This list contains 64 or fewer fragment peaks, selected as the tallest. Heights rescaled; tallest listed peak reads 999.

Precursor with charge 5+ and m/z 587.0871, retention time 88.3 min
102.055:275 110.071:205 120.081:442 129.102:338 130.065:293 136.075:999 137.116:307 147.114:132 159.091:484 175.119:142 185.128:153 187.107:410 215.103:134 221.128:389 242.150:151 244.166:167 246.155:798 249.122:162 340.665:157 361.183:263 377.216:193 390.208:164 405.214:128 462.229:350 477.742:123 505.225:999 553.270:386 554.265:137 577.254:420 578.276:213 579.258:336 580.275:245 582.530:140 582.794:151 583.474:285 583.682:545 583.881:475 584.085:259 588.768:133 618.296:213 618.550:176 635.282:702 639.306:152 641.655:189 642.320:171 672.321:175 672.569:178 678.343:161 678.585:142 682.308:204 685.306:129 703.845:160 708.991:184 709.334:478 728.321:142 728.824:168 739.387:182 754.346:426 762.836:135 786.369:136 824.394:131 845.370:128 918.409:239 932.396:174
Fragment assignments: 175.119 y1; 246.155 y2; 361.183 y3; 462.229 y4; 577.254 y5; 641.655 y16^3; 215.103 b2; 505.225 b8^2; 635.282 b10^2; 728.321 b11^2; 762.836 b12-H2O^2; 187.107 a2; 583.682 parent-NH3^5; 102.055 Imm-E; 110.071 Imm-H; 136.075 Imm-Y; 159.091 Imm-W; 583.881 parent-NH3^5 M+1; 584.085 parent-NH3^5 M+2; 728.824 b11^2 M+1
Call: DVDHRRDDPYWSENKKLSLDTDAR (90%)
Modifications: none | Formula: C124H191N39O44 | Precursor mass error: +2.9 ppm | Bonds covered: 9 of 23 | From protein: SAFB-like transcription modulator (SLTM, Q9NWH9)

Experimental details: The sample derives from Homo sapiens. Experimental condition: material: prostate tissue (FFPE radical prostatectomy); extract: whole cell protein extract, SAX fractionated; method: Super-SILAC spike-in reference, Q Exactive. Peptides were produced with trypsin as the protease. Fragmentation type: HCD.